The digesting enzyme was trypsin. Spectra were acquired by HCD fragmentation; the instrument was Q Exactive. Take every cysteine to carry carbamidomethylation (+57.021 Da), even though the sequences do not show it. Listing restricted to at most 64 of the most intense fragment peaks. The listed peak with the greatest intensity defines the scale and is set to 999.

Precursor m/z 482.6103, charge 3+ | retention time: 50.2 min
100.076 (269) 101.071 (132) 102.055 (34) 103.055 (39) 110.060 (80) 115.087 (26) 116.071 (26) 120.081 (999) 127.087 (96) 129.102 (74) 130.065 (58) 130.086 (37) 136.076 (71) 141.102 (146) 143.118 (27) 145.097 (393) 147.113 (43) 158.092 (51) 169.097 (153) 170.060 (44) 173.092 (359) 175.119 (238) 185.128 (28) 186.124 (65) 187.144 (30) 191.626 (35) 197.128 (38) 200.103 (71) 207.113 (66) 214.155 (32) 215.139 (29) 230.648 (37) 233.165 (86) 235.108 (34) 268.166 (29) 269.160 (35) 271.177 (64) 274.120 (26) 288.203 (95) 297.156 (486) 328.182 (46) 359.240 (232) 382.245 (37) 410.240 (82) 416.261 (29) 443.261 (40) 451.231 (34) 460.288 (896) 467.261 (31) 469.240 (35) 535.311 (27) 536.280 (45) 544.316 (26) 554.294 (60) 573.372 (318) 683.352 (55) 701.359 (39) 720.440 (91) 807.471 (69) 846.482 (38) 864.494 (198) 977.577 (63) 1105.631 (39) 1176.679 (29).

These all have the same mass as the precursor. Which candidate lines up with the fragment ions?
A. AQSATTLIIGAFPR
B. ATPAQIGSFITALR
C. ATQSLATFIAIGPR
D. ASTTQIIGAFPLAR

B, peptide ATPAQIGSFITALR.

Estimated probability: 99%
Fragment annotation: imm Q at 101.071, imm F at 120.081, internal PA-CO at 141.102, a(2) at 145.097, y(1)-NH3 at 158.092, internal PA at 169.097, b(2) at 173.092, y(1) at 175.119, internal AL at 185.128, internal IT-CO at 187.144, internal IT-H2O at 197.128, internal AQ at 200.103, internal SF-CO at 207.113, internal IT at 215.139, y(4)++ at 230.648, internal SF at 235.108, y(2)-NH3 at 271.177, y(2) at 288.203, internal PAQ at 297.156, y(3) at 359.240, internal PAQI at 410.240, y(4)-NH3 at 443.261, b(5)-H2O at 451.231, y(4) at 460.288, internal PAQIG at 467.261, b(5) at 469.240, y(10)-H2O++ at 544.316, internal PAQIGS at 554.294, y(5) at 573.372, y(6) at 720.440, y(7) at 807.471, y(8)-H2O at 846.482, y(8) at 864.494, y(9) at 977.577, y(10) at 1105.631, y(11) at 1176.679